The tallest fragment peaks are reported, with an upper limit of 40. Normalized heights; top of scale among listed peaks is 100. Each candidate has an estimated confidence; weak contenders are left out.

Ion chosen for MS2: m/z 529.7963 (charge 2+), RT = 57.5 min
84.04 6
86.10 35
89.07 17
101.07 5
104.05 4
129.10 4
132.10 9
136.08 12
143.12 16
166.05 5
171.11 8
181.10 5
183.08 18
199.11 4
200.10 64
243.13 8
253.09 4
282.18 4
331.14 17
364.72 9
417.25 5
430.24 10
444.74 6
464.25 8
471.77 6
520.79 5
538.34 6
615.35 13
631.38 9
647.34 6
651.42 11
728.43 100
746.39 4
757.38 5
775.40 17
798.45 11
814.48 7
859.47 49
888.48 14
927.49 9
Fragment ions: y1 +L = 132.10, y5 = 647.34, y6 +Q = 775.40, y7 +L = 888.48, y7(2+) = 444.74, b2 +GL = 171.11, b7 = 798.45, b8 +E = 927.49, b8(2+) = 464.25, y2-H2O = 243.13, y6-H2O = 757.38, a2 = 143.12, precursor-H2O(2+) = 520.79, E-H2O immonium = 84.04, L/I immonium = 86.10, Q immonium = 101.07
Possible peptides: {"GLLQRTEEL": "99%"}
Mods: none; Calculated monoisotopic mass: 1057.5768 Da; Error: +1.2 ppm; Explained intensity: 30%; Bond coverage: 5 of 8; Taxon: Homo sapiens

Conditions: Sampled organism(s): Homo sapiens. No enzymatic digestion preceded the measurement of these peptides. Acquisition: HCD on Orbitrap Fusion.